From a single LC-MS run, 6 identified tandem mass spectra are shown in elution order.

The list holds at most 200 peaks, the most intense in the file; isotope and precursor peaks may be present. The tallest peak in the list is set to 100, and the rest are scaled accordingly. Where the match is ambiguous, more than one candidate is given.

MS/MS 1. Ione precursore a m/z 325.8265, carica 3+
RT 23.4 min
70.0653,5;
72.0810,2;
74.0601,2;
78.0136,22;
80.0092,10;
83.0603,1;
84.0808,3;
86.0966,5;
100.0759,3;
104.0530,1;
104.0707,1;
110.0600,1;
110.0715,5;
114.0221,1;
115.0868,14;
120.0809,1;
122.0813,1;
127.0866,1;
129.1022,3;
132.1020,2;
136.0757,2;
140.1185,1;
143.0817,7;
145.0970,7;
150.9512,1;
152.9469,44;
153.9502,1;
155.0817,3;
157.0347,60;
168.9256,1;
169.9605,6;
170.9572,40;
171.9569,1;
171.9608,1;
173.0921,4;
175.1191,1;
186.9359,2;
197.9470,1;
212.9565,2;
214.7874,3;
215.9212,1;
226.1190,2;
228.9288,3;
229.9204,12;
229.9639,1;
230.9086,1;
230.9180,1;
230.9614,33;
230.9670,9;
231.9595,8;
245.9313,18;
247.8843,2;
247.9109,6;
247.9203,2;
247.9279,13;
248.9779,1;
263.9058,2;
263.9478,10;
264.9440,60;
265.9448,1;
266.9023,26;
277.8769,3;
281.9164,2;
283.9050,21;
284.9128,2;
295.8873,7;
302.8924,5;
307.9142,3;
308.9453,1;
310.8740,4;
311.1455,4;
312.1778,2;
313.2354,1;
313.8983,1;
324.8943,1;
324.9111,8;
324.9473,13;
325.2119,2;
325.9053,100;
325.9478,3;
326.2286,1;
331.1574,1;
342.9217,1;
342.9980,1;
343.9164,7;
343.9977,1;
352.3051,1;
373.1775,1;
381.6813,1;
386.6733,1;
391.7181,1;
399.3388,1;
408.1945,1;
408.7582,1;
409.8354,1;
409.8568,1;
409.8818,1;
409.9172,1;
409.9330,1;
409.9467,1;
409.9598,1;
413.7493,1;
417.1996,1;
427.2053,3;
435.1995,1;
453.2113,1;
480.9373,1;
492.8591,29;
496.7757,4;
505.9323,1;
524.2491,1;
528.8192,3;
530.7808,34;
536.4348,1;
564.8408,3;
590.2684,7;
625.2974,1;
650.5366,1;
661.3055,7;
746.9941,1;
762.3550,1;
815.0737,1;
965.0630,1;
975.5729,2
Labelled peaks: 74.0601 imm T, 110.0715 imm H, 115.0868 a2, 136.0757 imm Y, 143.0817 b2, 312.1778 y2, 331.1574 y5++, 381.6813 y6++, 408.1945 y7-H2O++, 417.1996 y7++, 427.2053 y3, 590.2684 y4, 661.3055 y5, 762.3550 y6
Putative peptide: AAATAYDRH (high)
Modified residues: none
Monoisotopic mass: 974.4570 Da
Protein's organism: Homo sapiens

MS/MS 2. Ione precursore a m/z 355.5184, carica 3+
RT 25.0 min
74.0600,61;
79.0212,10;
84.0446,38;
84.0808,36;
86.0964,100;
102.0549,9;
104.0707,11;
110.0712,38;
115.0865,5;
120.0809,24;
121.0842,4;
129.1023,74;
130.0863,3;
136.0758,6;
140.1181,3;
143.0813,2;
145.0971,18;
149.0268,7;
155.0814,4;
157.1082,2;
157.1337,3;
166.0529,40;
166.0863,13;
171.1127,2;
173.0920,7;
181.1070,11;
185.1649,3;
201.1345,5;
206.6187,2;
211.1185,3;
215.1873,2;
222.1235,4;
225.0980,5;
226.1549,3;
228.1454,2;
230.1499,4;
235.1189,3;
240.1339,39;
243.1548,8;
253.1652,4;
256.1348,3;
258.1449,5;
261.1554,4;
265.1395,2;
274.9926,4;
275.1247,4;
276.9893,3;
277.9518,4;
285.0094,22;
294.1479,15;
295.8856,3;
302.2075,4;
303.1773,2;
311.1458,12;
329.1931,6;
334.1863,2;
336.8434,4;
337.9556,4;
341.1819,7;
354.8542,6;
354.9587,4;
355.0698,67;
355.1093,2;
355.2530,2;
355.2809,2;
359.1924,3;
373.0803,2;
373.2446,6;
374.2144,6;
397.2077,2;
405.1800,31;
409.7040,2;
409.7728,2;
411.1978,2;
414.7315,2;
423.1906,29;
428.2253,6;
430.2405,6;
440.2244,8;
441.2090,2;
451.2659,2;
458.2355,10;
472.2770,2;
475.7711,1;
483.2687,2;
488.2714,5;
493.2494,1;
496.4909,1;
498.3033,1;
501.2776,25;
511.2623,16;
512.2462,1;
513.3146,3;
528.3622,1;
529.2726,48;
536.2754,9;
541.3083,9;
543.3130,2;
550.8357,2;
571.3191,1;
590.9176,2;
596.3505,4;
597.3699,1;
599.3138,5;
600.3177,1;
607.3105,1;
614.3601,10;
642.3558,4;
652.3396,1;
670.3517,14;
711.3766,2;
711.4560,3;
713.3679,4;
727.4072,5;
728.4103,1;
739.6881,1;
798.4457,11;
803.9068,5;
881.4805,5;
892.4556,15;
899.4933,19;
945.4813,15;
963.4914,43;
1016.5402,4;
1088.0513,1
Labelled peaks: 74.0600 a1, 84.0446 imm E-H2O, 84.0808 imm K-NH3, 86.0964 imm L/I, 102.0549 imm E, 145.0971 a2, 155.0814 b2-H2O, 166.0529 y1, 173.0920 b2, 228.1454 int. AR, 230.1499 y2-CH4SO, 240.1339 int. EK-H2O, 256.1348 b5-H2O++, 258.1449 int. EK, 265.1395 b5++, 294.1479 y2, 329.1931 b3, 334.1863 precursor-CH4SO+++, 359.1924 y3-CH4SO, 405.1800 y3-H2O, 423.1906 y3, 428.2253 int. AREA, 430.2405 a4, 440.2244 b4-H2O, 441.2090 b4-NH3, 458.2355 b4, 472.2770 y4-CH4SO, 501.2776 a5, 511.2623 b5-H2O, 512.2462 b5-NH3, 529.2726 b5, 536.2754 y4, 543.3130 y5-CH4SO, 607.3105 y5, 614.3601 a6, 642.3558 b6, 881.4805 b8-H2O, 892.4556 y7, 899.4933 b8, 945.4813 y8-H2O, 963.4914 y8
Putative peptide: TAREAIEKM(ox) (very high)
Modified residues: oxidation on M9
Monoisotopic mass: 1063.5332 Da
Protein's organism: Homo sapiens

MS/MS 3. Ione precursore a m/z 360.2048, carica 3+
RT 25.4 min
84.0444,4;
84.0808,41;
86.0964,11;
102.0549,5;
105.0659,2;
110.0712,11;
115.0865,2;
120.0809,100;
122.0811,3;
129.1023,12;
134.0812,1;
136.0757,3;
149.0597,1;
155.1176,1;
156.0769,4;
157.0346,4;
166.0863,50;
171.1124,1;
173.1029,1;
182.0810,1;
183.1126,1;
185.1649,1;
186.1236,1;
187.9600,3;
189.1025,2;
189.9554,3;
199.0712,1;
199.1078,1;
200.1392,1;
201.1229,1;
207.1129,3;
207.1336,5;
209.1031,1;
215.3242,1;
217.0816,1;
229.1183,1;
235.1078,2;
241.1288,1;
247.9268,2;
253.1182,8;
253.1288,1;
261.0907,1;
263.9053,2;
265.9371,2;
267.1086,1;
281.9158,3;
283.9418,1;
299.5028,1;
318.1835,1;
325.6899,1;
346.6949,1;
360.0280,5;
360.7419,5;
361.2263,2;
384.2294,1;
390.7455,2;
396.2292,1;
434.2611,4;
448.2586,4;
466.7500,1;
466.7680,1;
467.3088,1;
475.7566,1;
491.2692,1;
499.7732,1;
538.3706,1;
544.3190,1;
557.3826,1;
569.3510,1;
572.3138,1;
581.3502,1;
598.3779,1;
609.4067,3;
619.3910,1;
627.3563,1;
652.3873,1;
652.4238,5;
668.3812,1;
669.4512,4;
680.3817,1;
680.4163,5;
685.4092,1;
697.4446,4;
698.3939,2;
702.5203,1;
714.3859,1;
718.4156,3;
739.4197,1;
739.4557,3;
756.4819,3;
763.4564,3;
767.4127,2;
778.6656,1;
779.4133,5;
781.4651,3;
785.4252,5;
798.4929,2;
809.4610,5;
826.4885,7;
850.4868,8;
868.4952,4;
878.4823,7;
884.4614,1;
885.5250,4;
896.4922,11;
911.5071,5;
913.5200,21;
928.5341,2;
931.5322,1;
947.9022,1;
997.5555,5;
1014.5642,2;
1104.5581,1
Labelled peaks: 84.0444 imm E-H2O, 84.0808 imm K-NH3, 102.0549 imm E, 120.0809 imm F, 166.0863 y1, 183.1126 b2-NH3, 199.0712 int. ES-H2O, 200.1392 b2, 201.1229 int. VE-CO, 217.0816 int. ES, 229.1183 int. VE, 235.1078 y2-H2O, 253.1182 y2, 448.2586 b8-H2O++, 466.7500 y8-H2O++, 467.3088 b4-NH3, 475.7566 y8++, 581.3502 b5-NH3, 598.3779 b5, 669.4512 a6, 680.4163 b6-NH3, 697.4446 b6, 798.4929 a7, 809.4610 b7-NH3, 826.4885 b7, 885.5250 a8, 896.4922 b8-NH3, 913.5200 b8
Putative peptide: KARKNVESF (high)
Modified residues: none
Monoisotopic mass: 1077.5931 Da
Protein's organism: Homo sapiens

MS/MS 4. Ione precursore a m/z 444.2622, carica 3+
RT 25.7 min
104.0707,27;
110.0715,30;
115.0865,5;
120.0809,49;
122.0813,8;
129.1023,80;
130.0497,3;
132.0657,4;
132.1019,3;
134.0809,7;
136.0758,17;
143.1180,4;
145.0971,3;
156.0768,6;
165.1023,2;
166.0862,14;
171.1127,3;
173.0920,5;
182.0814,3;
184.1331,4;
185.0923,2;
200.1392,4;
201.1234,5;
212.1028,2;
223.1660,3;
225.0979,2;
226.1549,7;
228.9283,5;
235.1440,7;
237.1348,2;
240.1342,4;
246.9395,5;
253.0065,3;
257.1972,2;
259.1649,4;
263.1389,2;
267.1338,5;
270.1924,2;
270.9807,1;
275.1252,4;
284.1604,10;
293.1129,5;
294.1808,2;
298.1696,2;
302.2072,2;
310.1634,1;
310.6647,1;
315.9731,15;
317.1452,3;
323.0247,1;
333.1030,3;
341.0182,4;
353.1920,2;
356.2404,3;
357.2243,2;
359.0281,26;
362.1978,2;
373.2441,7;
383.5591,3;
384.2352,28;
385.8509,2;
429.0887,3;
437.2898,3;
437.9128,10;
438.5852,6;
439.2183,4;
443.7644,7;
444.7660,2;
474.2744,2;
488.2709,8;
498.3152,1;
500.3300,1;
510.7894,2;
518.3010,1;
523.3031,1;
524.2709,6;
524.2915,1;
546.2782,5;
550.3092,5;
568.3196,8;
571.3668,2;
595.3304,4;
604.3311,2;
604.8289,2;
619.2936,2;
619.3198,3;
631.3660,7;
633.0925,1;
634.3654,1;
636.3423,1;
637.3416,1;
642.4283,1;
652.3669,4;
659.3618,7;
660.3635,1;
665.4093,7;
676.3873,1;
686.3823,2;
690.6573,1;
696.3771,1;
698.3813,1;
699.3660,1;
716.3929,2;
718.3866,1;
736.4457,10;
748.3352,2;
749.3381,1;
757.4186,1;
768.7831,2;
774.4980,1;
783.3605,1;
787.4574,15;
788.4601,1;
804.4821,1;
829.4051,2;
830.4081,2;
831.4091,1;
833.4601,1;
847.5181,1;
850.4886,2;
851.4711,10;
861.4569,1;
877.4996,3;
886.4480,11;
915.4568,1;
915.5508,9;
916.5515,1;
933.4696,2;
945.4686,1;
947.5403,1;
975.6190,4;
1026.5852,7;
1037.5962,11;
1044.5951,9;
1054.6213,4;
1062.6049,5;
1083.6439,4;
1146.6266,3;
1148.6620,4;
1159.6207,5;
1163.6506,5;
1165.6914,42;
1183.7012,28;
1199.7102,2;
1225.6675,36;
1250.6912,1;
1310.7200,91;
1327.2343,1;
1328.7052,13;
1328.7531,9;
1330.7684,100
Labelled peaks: 120.0809 imm F, 166.0862 y1, 270.1924 b2, 294.1808 y2, 298.1696 b5++, 356.2404 a3, 384.2352 b3, 438.5852 precursor-NH3+++, 474.2744 y8++, 510.7894 b9-NH3++, 595.3304 b5, 665.4093 y5, 736.4457 y6, 833.4601 y7-NH3, 850.4886 y7, 947.5403 y8, 1037.5962 b9, 1148.6620 b10-NH3, 1165.6914 b10, 1330.7684 precursor
Putative peptide: RLNPNASRKKF (very high)
Modified residues: none
Monoisotopic mass: 1329.7630 Da
Protein's organism: Homo sapiens

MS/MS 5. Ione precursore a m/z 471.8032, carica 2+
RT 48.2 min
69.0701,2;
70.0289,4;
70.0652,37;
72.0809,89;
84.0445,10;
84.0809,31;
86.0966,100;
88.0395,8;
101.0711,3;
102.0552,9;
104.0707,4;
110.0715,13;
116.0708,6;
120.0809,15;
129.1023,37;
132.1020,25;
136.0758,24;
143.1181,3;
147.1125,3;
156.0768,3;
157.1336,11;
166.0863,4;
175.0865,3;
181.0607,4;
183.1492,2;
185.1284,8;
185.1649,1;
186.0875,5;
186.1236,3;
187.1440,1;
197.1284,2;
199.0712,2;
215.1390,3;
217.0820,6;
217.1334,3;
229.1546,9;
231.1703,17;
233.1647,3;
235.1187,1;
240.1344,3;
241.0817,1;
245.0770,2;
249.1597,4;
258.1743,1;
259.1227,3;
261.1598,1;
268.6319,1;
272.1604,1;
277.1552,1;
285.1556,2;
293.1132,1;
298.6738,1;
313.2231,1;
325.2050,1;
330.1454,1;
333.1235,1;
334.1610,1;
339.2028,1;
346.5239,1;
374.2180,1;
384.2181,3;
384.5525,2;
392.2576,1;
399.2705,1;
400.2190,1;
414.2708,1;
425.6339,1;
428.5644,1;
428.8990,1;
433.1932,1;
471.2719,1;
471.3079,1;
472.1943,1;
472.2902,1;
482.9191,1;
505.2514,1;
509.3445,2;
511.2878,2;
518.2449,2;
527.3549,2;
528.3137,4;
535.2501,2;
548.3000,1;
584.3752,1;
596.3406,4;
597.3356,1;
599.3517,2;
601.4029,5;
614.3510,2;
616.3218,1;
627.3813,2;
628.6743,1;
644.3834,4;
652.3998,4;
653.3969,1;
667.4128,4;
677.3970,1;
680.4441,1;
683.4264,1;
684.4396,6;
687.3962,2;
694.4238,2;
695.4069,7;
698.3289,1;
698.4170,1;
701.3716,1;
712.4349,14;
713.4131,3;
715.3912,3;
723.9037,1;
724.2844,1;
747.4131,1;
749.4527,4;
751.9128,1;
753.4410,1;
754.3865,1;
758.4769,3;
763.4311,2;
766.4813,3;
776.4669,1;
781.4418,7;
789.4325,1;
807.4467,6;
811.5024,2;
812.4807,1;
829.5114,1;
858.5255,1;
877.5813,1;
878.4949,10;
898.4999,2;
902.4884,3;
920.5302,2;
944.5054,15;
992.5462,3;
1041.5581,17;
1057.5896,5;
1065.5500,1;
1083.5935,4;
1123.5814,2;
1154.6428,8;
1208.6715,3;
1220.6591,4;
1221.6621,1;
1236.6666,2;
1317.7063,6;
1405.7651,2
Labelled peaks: 72.0809 imm V, 84.0445 imm Q-NH3, 84.0809 imm K-NH3, 86.0966 imm L/I, 101.0711 imm Q, 132.1020 y1, 157.1336 a2, 185.1284 b2, 231.1703 y2, 272.1604 int. TIG, 285.1556 int. GQV, 313.2231 b3, 400.2190 int. TIGQ, 414.2708 b4, 509.3445 b5-H2O, 527.3549 b5, 584.3752 b6, 684.4396 a7, 694.4238 b7-H2O, 695.4069 b7-NH3, 712.4349 b7, 758.4769 y7, 811.5024 b8, 812.4807 y8-NH3, 829.5114 y8
Putative peptide: LAKTIGQVL (very high)
Modified residues: none
Monoisotopic mass: 941.5910 Da
Protein's organism: Homo sapiens

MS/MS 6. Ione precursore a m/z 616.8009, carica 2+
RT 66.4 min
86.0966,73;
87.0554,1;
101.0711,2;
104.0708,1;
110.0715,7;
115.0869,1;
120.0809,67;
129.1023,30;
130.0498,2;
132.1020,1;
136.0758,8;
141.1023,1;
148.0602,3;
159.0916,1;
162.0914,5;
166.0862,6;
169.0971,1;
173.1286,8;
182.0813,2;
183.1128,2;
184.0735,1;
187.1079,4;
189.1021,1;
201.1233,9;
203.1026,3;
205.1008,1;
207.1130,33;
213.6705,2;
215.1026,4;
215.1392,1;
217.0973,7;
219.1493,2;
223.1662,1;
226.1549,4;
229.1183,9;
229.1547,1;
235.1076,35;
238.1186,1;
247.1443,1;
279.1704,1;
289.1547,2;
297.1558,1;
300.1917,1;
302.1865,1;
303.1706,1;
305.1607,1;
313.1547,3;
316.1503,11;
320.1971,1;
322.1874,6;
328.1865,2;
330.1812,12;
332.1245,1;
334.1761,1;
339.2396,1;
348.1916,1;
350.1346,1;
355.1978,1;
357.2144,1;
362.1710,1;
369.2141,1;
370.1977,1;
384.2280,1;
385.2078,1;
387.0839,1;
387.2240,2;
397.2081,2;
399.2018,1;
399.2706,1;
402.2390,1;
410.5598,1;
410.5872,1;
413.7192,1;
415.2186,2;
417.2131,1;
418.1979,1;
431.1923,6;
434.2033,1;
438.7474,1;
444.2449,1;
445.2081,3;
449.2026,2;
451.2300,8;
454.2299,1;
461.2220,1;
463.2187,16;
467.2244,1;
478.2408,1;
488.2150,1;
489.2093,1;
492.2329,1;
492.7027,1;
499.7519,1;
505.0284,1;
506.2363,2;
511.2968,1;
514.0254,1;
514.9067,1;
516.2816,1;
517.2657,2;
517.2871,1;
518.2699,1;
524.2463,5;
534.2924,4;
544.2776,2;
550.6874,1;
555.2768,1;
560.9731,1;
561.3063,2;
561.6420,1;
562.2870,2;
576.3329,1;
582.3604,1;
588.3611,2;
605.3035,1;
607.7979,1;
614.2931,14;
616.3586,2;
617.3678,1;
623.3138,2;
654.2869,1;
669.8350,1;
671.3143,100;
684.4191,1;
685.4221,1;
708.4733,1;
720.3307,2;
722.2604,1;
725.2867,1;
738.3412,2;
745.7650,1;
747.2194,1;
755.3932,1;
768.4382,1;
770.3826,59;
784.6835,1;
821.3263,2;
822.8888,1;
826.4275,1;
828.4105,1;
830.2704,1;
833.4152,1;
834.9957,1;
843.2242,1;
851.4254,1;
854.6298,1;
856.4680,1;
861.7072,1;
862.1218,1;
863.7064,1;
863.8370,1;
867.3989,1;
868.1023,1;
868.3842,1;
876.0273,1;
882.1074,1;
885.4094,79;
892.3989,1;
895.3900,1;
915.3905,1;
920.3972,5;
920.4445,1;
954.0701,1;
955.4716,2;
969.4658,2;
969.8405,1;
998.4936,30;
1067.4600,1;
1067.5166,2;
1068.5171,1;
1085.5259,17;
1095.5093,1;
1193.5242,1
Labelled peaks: 86.0966 imm L/I, 120.0809 imm F, 136.0758 imm Y, 166.0862 y1, 173.1286 int. SI-CO, 183.1128 int. SI-H2O, 187.1079 int. DV-CO, 201.1233 int. SI, 207.1130 a2, 215.1026 int. DV, 217.0973 b2-H2O, 229.1183 int. ID, 235.1076 b2, 305.1607 y2-NH3, 316.1503 int. SID, 320.1971 a3, 322.1874 y2, 328.1865 int. IDV, 330.1812 b3-H2O, 332.1245 int. GYE-H2O, 348.1916 b3, 350.1346 int. GYE, 385.2078 int. IDVG, 415.2186 int. SIDV, 434.2033 y3-NH3, 445.2081 b4-H2O, 449.2026 int. VGYE, 451.2300 y3, 463.2187 b4, 499.7519 y8++, 506.2363 int. GYER, 534.2924 a5, 544.2776 b5-H2O, 562.2870 b5, 607.7979 precursor-H2O++, 614.2931 y4, 654.2869 y5-NH3, 671.3143 y5, 770.3826 y6, 867.3989 y7-H2O, 868.3842 y7-NH3, 885.4094 y7, 998.4936 y8, 1067.5166 b9, 1068.5171 b9 isotope, 1085.5259 y9
Putative peptide: FSIDVGYERF (very high)
Modified residues: none
Monoisotopic mass: 1231.5873 Da
Protein's organism: Homo sapiens

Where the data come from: The study covers Homo sapiens and Human immunodeficiency virus 1. The sample: strain: CD4.221-C*12:02; material: B lymphoblastoid cells; treatment: HIV-1 NL4-3 PolV472A infection; genotype: virus Pol V472A mutant; time: 3 days post infection; extract: HLA class I peptides (W6/32 immunoprecipitation); fraction: even fraction pool. Take into account that no protease digestion was applied to these peptides. The mass spectrometer was Q Exactive HF.